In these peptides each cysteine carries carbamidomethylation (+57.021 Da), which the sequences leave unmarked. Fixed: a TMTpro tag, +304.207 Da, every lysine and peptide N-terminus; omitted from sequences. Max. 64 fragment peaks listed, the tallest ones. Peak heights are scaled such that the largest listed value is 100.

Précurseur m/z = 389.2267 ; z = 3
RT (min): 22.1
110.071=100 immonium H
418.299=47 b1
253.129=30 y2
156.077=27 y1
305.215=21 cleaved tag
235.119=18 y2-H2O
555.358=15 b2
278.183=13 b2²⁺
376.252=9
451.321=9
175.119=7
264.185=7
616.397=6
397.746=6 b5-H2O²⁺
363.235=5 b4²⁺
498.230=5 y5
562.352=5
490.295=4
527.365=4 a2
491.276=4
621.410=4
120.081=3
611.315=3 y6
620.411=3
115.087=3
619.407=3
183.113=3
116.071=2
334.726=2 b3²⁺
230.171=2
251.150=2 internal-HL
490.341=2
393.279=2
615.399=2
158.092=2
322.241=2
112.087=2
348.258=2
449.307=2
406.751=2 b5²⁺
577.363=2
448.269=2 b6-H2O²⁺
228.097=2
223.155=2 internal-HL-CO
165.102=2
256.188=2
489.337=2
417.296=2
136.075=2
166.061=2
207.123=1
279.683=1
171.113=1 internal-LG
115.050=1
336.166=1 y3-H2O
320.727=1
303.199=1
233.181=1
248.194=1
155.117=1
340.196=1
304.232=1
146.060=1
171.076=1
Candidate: LHLGSTPH (99%)
Modified residues: only the fixed ones
Error: +0.6 ppm
Share of listed intensity explained: 72%
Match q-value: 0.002
Observed mass: 1164.658 Da
Termini: one end was not made by the enzyme
Residues the ladder does not order: none

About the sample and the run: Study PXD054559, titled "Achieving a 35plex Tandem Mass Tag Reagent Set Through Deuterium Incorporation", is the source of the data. Organism(s): Homo sapiens. The sample: material: cells. Proteolytic enzyme: trypsin. Fragmentation method: HCD.